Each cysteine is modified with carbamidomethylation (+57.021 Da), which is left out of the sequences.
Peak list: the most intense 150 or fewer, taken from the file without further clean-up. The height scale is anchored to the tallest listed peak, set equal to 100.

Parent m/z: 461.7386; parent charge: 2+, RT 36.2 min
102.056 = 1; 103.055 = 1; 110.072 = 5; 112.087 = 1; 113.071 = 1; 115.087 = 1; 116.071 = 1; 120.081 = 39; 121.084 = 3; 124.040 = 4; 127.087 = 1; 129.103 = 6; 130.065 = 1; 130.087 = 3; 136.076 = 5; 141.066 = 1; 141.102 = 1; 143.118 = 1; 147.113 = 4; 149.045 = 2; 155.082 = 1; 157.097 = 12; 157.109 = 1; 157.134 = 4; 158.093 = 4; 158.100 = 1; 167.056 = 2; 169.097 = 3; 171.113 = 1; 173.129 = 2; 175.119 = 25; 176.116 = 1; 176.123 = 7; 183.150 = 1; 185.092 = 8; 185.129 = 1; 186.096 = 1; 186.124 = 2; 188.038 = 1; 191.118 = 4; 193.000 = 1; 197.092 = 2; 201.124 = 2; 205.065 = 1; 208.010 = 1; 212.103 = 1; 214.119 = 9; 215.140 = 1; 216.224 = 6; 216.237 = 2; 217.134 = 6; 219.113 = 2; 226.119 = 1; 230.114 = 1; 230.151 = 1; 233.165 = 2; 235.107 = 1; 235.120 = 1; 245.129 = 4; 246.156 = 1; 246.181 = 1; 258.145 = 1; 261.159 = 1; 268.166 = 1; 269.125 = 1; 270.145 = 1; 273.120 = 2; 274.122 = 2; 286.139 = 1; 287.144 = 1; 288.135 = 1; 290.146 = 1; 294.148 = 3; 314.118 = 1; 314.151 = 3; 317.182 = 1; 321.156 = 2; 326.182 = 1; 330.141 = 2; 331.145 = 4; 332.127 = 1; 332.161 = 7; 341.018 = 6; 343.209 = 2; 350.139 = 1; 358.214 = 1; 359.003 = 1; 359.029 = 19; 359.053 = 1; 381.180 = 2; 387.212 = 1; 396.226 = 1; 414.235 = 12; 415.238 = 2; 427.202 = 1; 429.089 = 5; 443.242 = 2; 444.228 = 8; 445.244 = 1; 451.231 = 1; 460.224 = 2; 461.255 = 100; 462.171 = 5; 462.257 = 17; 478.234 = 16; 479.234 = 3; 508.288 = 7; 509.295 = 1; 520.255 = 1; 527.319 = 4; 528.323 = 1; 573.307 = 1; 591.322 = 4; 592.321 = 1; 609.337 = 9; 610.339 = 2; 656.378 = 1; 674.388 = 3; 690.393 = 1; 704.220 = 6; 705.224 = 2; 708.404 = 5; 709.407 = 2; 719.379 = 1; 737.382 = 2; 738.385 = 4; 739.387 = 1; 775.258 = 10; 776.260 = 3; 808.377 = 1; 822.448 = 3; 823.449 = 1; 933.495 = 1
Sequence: SPFLPSM[Oxidation]K - confident, 99%
Mods: oxidation on M7 | Chemical formula: C42H67N9O12S | Theoretical neutral mass: 921.4630 Da | Matched intensity: 29% | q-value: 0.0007 | Source protein: AT-rich interactive domain-containing protein 1B (ARID1B, Q8NFD5) | Species: Homo sapiens
Marked peaks:
- immonium F, 120.081
- immonium F isotope, 121.084
- y1-H2O, 129.103
- y1-NH3, 130.087
- y1, 147.113
- a2, 157.097
- b2, 185.092
- b2 isotope, 186.096
- y2-CH4SO, 230.151
- y2, 294.148
- internal PSM[Oxidation]-H2O, 314.118
- b3-H2O, 314.151
- y3-CH4SO, 317.182
- internal PSM[Oxidation], 332.127
- b3, 332.161
- internal PFL, 358.214
- y3, 381.180
- y4-CH4SO, 414.235
- y4-CH4SO isotope, 415.238
- b4, 445.244
- y4-H2O, 460.224
- y4, 478.234
- y4 isotope, 479.234
- y5-CH4SO, 527.319
- y5-CH4SO isotope, 528.323
- y5-H2O, 573.307
- y5, 591.322
- y5 isotope, 592.321
- y6-CH4SO, 674.388
- y6, 738.385
- y6 isotope, 739.387

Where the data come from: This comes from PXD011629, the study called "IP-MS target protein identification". Experimental condition: material: SDS-PAGE gel band of immunoprecipitate; treatment: immunoprecipitation with monoclonal antibody; extract: antibody pull-down, in-gel digest. Cleaved with trypsin. Method used for fragmentation: HCD.